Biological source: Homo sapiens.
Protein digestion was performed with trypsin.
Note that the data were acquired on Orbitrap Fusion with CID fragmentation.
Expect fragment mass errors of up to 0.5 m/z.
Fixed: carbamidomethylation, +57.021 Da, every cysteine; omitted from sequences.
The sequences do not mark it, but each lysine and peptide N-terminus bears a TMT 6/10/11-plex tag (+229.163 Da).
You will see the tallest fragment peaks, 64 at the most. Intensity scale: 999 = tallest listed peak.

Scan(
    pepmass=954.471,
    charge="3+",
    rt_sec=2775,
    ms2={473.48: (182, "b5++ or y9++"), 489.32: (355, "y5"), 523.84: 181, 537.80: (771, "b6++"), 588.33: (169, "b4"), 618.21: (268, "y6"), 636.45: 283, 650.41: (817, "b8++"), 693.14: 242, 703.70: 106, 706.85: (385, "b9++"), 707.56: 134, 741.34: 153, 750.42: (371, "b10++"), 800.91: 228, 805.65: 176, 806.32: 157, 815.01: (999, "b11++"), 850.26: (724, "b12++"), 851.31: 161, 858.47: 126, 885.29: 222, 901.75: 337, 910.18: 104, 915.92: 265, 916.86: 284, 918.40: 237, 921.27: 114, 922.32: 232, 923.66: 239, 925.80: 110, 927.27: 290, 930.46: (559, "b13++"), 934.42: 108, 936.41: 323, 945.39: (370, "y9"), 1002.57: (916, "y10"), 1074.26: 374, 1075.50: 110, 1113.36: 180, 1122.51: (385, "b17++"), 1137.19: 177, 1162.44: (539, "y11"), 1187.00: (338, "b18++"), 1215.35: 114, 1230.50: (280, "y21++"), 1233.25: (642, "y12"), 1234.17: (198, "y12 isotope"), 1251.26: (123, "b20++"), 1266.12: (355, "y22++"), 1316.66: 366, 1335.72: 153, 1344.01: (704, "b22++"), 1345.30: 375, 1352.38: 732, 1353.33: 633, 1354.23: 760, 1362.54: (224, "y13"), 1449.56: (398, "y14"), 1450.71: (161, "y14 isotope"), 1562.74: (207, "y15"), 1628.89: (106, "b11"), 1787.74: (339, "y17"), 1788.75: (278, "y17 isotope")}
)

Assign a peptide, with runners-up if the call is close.
TAGEKEPQLSEACGPTEEGAGER - 99%

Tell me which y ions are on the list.
y5, y6, y9, y10, y11, y12, y13, y14, y15, y17, y21 and y22.

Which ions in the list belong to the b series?
b4, b6, b8, b9, b10, b11, b12, b13, b17, b18, b20 and b22.